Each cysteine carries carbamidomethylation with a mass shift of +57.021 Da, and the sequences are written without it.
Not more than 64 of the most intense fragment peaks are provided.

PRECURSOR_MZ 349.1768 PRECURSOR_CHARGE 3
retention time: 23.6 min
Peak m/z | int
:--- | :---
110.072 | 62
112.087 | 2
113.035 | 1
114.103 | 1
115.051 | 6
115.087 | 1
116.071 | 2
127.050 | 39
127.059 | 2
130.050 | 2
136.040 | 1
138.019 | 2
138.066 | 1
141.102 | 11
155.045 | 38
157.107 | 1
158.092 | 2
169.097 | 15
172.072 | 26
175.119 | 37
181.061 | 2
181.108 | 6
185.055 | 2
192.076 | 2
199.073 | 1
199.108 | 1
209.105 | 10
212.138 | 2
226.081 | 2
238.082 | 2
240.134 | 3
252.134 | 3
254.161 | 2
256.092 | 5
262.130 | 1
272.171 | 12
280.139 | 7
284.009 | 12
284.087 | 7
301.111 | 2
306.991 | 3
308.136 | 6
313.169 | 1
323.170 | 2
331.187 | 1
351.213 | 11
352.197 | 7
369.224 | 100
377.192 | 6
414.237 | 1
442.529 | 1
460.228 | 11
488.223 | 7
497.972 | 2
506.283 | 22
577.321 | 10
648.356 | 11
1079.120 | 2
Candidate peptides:
- GNEPAAHPPR (99%)
Modifications: none
Calculated monoisotopic mass: 1044.5101 Da
Precursor mass error: -1.5 ppm
Intensity explained: 75%
Organism: Homo sapiens
Measured neutral mass: 1044.509 Da
Order not shown by the fragments: G1-N2
Fragment assignments:
* 110.072 = immonium H
* 112.087 = immonium R-NH3
* 141.102 = internal PA-CO
* 155.045 = b2-NH3
* 157.107 = y1-H2O
* 158.092 = y1-NH3
* 169.097 = internal PA
* 172.072 = b2
* 175.119 = y1
* 181.108 = internal AH-CO
* 209.105 = internal AH
* 240.134 = internal PAA
* 254.161 = y2-H2O
* 272.171 = y2
* 280.139 = internal AAH
* 284.087 = b3-NH3
* 301.111 = b3
* 351.213 = y3-H2O
* 352.197 = y3-NH3
* 369.224 = y3
* 377.192 = internal PAAH
* 506.283 = y4
* 577.321 = y5
* 648.356 = y6

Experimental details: Source species: Homo sapiens. Cleavage enzyme: trypsin. Spectra were acquired by HCD fragmentation.